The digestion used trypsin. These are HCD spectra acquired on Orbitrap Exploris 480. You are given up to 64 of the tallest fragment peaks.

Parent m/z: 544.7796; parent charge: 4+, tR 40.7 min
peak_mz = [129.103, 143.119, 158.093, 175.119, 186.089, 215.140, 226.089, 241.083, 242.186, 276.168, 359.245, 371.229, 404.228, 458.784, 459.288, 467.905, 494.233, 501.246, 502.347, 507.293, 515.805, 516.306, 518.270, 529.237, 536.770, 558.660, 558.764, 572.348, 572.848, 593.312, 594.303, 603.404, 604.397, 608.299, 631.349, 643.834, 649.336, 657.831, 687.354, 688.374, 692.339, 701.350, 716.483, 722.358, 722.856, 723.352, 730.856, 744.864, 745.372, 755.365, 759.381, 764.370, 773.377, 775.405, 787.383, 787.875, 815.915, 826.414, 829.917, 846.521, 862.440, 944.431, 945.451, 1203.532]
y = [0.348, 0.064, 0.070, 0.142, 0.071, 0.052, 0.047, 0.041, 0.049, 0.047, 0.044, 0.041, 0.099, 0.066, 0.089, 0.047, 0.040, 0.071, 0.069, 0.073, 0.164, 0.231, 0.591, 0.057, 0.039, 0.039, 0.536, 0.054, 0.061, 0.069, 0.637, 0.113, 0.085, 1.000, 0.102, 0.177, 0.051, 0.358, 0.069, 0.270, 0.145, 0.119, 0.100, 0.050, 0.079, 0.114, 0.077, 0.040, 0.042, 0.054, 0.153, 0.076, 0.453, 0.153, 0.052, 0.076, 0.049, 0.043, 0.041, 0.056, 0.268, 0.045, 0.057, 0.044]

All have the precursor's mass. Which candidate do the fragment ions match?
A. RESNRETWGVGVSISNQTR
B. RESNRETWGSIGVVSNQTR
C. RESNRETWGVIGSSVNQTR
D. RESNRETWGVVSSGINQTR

Candidate D, RESNRETWGVVSSGINQTR. Ion matches (b and y): 7 for A, 7 for B, 7 for C and 16 for D.

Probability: 99%
Fragment ions: [(175.119, "y1"), (276.168, "y2"), (404.228, "y3"), (518.270, "y4"), (631.349, "y5"), (688.374, "y6"), (775.405, "y7"), (862.440, "y8"), (558.764, "b9 2+"), (608.299, "b10 2+"), (657.831, "b11 2+"), (701.350, "b12 2+"), (467.905, "b12 3+"), (744.864, "b13 2+"), (773.377, "b14 2+"), (829.917, "b15 2+"), (158.093, "y1-NH3"), (501.246, "y4-NH3"), (643.834, "y12-NH3 2+"), (692.339, "b12-H2O 2+"), (764.370, "b14-H2O 2+"), (745.372, "b13 2+ iso1")]